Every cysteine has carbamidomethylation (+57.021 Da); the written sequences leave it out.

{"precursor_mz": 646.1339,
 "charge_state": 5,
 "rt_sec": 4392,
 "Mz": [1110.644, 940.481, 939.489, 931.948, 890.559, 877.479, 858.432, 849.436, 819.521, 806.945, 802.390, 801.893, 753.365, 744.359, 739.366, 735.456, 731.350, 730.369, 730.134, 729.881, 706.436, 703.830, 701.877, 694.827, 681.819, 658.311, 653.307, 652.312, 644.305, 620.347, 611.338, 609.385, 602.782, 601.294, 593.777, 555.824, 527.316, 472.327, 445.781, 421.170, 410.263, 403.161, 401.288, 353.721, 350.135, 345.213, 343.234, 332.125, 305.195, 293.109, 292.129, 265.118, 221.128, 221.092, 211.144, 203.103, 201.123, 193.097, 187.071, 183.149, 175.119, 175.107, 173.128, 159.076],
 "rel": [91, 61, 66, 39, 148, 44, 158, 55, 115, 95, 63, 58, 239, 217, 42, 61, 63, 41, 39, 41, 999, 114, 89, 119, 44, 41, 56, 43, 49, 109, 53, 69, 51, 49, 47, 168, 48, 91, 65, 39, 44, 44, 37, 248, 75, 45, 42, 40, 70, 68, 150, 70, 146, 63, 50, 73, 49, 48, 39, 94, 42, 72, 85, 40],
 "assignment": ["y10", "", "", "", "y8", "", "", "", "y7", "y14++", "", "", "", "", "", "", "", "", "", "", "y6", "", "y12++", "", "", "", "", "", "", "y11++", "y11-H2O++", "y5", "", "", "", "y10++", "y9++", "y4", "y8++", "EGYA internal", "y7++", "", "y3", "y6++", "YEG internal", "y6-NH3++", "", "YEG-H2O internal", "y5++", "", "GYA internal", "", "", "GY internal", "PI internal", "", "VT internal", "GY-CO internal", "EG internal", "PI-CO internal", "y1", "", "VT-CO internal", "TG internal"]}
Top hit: (+43.01)-TTGIVMDSGDGVTHTVPIYEGYALPHAILR, 90%
Mods: carbamylation on the N-terminus
Chemical formula: C143H224N38O45S
Share of listed intensity explained: 58%
Residues the ladder does not order: T1-V16, P17-I18

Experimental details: Sample: Homo sapiens. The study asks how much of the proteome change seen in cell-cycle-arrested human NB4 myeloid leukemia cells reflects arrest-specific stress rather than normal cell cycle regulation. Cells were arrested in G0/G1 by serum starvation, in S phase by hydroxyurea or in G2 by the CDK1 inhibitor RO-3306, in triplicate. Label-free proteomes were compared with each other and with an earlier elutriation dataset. Experimental condition: strain: NB4; material: cells; medium: RPMI-1640; method: label-free nanoLC-MS/MS, Q Exactive, Top10 HCD. Protein digestion was performed with trypsin. Ions fragmented via HCD.